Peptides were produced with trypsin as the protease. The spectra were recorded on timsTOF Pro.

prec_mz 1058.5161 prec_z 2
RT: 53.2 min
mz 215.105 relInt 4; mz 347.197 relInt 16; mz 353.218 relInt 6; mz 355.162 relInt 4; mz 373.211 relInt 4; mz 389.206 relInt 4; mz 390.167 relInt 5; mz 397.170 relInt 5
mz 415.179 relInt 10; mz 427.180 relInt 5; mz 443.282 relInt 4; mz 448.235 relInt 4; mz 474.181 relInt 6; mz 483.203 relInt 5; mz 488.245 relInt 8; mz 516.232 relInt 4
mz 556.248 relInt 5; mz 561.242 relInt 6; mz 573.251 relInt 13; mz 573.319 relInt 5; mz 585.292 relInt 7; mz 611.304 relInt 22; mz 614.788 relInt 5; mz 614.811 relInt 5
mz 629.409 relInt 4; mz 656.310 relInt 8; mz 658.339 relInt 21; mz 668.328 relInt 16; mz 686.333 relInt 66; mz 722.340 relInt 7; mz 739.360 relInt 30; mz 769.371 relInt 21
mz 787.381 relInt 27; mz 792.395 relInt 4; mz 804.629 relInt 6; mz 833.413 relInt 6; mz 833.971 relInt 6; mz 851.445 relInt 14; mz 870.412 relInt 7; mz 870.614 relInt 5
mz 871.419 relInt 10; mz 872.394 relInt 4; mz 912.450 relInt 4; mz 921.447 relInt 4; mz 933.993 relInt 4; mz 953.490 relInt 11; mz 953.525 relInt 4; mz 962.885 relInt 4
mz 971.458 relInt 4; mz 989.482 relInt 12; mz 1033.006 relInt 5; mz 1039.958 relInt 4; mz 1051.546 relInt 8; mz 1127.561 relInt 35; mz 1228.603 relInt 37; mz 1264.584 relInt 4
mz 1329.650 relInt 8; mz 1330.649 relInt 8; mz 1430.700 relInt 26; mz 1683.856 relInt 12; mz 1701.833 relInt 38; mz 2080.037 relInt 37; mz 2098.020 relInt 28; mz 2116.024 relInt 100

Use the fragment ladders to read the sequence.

A precursor at m/z 1058.5161 with charge 2+ means a neutral mass of 2115.018 Da.

We read the y series from the C-terminus, starting from water plus a proton (19.018):
y ion 347.197: +328.179 = an unread stretch
y ion 448.235: +101.038 = T
y ion 611.304: +163.069 = Y
y ion 739.360: +128.056 = Q
y ion 953.490: +214.130 = a gap that could be L/I + T
y ion 1127.561: +174.071 = a mass that would fit S + S
y ion 1228.603: +101.042 = T
y ion 1329.650: +101.047 = T
y ion 1430.700: +101.050 = T
From the last y ion up to MH+: 685.32 = an unread stretch

Reading from the N-terminal end, the b series starts at a proton (1.007):
b2 215.105: +214.098 = a gap that could be D + V
b4 415.179: +200.074 = a gap that could be A + E
b5 516.232: +101.053 = T
b6 573.251: +57.019 = G
b7 686.333: +113.082 = L/I
b8 787.381: +101.048 = T
b10 989.482: +202.101 = a mass that would fit T + T
b ion 1264.584: +275.102 = a gap that could be M(+15.99) + Q

Given the precursor mass, the b ion at 1264.584 and the y ion at 953.490 break bonds that are 101.04 apart: T
Given the precursor mass, the b ion at 1264.584 and the y ion at 739.360 break bonds that are 113.09 apart: L/I

Partial sequence: [214.098 Da][200.074 Da]TGLTTT[174.071 Da]TLQYT[328.179 Da]. L = Leu or Ile.

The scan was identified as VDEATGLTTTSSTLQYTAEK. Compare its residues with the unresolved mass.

214.098 Da is VD, whose residues add up to 214.095.
200.074 Da is EA, whose residues add up to 200.080.
174.071 Da is SS, whose residues add up to 174.064.
328.179 Da is AEK, whose residues add up to 328.175.
Calculated mass 2115.022 Da; observed 2115.018 Da.

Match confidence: very high
Annotation: 2116.024 is parent+; 686.333 is b7+; 1701.833 is y16+; 1228.603 is y11+; 1127.561 is y10+; 739.360 is y6+; 787.381 is b8+; 1430.700 is y13+; 611.304 is y5+; 658.339 is a7+; 769.371 is b8-H2O+; 668.328 is b7-H2O+; 347.197 is y3+; 851.445 is y16++; 573.251 is b6+; 1683.856 is y16-H2O+; 989.482 is b10+; 953.490 is y8+; 415.179 is b4+; 1330.649 is y12+ 13C; 1329.650 is y12+; 870.412 is b9-H2O+; 722.340 is y6-NH3+; 397.170 is b4-H2O+; 614.811 is y11++; 971.458 is b10-H2O+; 448.235 is y4+; 516.232 is b5+; 1264.584 is b13+; 215.105 is b2+; 792.395 is y15-NH3++